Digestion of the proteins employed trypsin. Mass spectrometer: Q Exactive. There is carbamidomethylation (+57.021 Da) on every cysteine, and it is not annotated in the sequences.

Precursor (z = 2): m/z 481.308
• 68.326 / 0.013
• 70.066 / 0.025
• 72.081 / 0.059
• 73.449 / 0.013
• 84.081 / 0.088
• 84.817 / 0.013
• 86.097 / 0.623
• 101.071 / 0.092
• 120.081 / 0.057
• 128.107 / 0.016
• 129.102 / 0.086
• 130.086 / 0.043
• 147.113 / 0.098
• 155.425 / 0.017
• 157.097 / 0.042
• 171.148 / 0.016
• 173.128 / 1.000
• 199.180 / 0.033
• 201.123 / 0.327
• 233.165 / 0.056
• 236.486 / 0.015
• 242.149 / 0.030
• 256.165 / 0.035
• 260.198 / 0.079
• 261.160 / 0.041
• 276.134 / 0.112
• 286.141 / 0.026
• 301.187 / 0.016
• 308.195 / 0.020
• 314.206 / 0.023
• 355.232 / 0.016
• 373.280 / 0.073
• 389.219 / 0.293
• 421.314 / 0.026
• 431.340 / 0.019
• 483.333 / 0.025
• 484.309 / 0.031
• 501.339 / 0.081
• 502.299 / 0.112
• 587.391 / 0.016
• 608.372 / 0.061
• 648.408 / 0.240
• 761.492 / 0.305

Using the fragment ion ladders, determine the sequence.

The precursor is at m/z 481.308, its charge is 2+, and its neutral mass is 960.601 Da.

The y series is read from the C-terminus and starts from water plus a proton (19.018):
y1 147.113: +128.095 = K
y2 260.198: +113.085 = L/I
y3 373.280: +113.082 = L/I
y4 501.339: +128.059 = Q
y5 648.408: +147.069 = F
y6 761.492: +113.084 = L/I
MH+ - last y ion: 200.12 = a mass that would fit L/I + S, or T + V

b series, read from the N-terminus, beginning at a proton (1.007):
b2 201.123: +200.116 = a mass that would fit L/I + S, or T + V
b3 314.206: +113.083 = L/I

From these steps alone: (200.116 Da)LFQLLK. Leu and Ile weigh the same, so both are written L.

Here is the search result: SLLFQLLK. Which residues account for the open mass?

Gap 200.116 -> SL (200.116)
The peptide's calculated mass is 960.601 Da.

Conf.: 99%
Ions assigned:
- a2, 173.128
- immonium L/I, 86.097
- b2, 201.123
- y6, 761.492
- internal LFQ, 389.219
- y5, 648.408
- internal FQ, 276.134
- internal LLFQ, 502.299
- y1, 147.113
- immonium Q, 101.071
- immonium K-NH3, 84.081
- y1-H2O, 129.102
- y4, 501.339
- y2, 260.198
- y3, 373.280
- immonium F, 120.081
- internal LF-CO, 233.165
- y1-NH3, 130.086
- internal LF, 261.160
- y4-NH3, 484.309
- internal QL, 242.149
- b3, 314.206
- internal QLL, 355.232